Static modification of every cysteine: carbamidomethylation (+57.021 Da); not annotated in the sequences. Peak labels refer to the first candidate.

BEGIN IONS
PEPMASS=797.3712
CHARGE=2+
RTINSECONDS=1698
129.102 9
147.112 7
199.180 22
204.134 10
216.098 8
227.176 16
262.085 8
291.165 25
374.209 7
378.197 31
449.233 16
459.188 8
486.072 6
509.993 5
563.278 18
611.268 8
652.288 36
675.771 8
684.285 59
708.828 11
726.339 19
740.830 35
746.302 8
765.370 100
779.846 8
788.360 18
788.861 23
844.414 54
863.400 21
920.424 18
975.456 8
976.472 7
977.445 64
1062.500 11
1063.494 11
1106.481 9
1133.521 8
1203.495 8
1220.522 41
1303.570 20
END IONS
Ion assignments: y1 at 147.112; y2 at 204.134; y3 at 291.165; y4 at 378.197; y5 at 449.233; y6 at 563.278; y7 at 726.339; y8 at 863.400; y9 at 920.424; y10 at 977.445; y11 at 1106.481; y12 at 1220.522; y13 2+ at 684.285; y14 2+ at 740.830; b2 at 227.176; b3 at 374.209; b12 at 1303.570; b12 2+ at 652.288; y1-H2O at 129.102; y12-NH3 at 1203.495; y13-NH3 2+ at 675.771; y14-CH4SO 2+ at 708.828; a2 at 199.180; precursor-CH4SO 2+ at 765.370; precursor-H2O 2+ at 788.360; precursor-NH3 2+ at 788.861; int(M[Oxidation]N) at 262.085
Top hit: ILM[Oxidation]NEGGHYNASSGK (confident)
Chemical formula: C66H104N20O24S | Calculated monoisotopic mass: 1592.7253 Da | Mass error: +1.6 ppm | Explained intensity: 82% | Protein: Complement C1q tumor necrosis factor-related protein 2 (C1QTNF2, Q9BXJ5) | Location: 172-186 | Organism: Homo sapiens | Measured neutral mass: 1592.728 Da

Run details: The sample derives from Homo sapiens. The enzyme used for digestion was trypsin. For these spectra the fragmentation method was HCD.